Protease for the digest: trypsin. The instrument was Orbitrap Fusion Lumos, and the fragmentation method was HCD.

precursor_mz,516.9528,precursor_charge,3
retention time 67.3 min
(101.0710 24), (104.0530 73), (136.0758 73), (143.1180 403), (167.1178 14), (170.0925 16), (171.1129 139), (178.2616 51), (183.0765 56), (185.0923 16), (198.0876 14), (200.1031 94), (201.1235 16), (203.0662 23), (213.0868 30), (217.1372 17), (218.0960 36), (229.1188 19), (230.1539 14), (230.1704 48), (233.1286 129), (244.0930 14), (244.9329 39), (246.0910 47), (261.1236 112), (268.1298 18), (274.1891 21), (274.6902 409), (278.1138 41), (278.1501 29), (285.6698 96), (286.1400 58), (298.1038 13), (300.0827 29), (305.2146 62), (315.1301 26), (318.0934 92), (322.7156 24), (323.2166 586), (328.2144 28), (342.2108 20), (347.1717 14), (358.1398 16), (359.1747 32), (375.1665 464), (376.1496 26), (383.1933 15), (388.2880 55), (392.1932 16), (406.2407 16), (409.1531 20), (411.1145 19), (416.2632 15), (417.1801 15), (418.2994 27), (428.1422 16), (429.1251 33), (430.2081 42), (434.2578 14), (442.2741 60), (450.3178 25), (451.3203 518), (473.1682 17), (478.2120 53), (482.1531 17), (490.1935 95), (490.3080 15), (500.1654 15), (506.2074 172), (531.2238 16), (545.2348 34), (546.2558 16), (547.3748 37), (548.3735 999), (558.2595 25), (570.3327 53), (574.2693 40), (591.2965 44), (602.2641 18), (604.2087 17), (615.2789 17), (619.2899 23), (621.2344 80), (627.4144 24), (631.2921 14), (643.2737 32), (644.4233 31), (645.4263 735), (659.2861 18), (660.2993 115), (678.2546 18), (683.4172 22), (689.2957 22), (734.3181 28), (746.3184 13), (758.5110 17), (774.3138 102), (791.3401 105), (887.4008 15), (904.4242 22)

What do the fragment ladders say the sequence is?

The 3+ precursor ion, m/z 516.9528, has neutral mass 1547.837 Da.

The y ladder begins at 19.018 (water plus a proton) and is read from the C-terminus:
y1 451.3203: +432.3025 = K(+304.21)
y2 548.3735: +97.0532 = P
y3 645.4263: +97.0528 = P
y4 758.5110: +113.0847 = L/I
The last y ion falls 790.33 short of MH+, which corresponds to an unresolved gap

b series, N-terminal end first, starting from the mass of a proton (1.007):
b2 171.1129: +170.1056 = a gap that may be A + V, or G + L/I (this step gives no order)
b3 286.1400: +115.0271 = D
b4 383.1933: +97.0533 = P
b5 546.2558: +163.0625 = Y
b6 660.2993: +114.0435 = N
b7 791.3401: +131.0408 = M
b8 904.4242: +113.0841 = L/I
Subtract the last b ion from the whole peptide (MH+, less water): 626.41 = an unresolved gap

The steps fix <gap 170.1056>DPYNMLPPK[TMTpro], where a mass stands for residues that they leave open. Any L could be I.

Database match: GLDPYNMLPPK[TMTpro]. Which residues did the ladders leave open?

The gap of 170.1056 is GL, calculated 170.106.
Its calculated mass is 1547.834 Da, and the precursor gives 1547.837.

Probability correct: 99%
Assigned peaks:
104.05,imm(M)
136.08,imm(Y)
143.12,a2
171.11,b2
185.09,int DP-CO
201.12,int LD-CO
213.09,int DP
218.10,int NM-CO
229.12,int LD
233.13,int PY-CO
246.09,int NM
261.12,int PY
268.13,b3-H2O
274.69,y2^2
278.11,int YN
286.14,b3
305.21,cleaved tag
323.22,y3^2
359.17,int NML
375.17,int PYN
376.15,int DPY
383.19,b4
409.15,int YNM
451.32,y1
490.19,int DPYN
506.21,int PYNM
546.26,b5
548.37,y2
619.29,int PYNML
627.41,y3-H2O
643.27,b6-NH3
645.43,y3
660.30,b6
758.51,y4
774.31,b7-NH3
791.34,b7
887.40,b8-NH3
904.42,b8